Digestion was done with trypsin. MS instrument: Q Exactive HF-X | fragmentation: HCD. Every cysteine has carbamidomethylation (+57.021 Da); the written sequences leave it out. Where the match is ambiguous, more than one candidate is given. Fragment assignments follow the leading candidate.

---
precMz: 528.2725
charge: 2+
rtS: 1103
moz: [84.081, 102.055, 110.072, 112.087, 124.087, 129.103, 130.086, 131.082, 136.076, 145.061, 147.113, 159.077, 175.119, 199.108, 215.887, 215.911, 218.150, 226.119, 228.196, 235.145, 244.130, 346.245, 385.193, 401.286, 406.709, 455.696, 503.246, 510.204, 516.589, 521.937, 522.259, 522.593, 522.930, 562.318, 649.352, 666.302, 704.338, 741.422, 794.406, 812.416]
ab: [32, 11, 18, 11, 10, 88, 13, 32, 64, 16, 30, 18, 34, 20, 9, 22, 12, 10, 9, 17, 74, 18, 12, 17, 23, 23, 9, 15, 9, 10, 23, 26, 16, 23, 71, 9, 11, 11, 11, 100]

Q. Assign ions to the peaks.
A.
y1 +K 147.11
y2 +A 218.15
y3 +K 346.25
y5 +TD 562.32
y6 +S 649.35
y7 +Y 812.42
y7^2+ 406.71
b2 +SG 145.06
b3 +V 244.13
y1-H2O 129.10
y1-NH3 130.09
y7-H2O 794.41
b3-H2O 226.12
Imm-K-NH3 84.08
Imm-Y 136.08

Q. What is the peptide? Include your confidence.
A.
* SGVYSTDKAK, probability 99%

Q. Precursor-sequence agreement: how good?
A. m/z (calc) = 528.2720; error = +0.9 ppm.

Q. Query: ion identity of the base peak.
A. Peak at m/z 812.416, assigned y7: the last 7 residues (YSTDKAK), charge 1+.

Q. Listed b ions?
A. b2 and b3.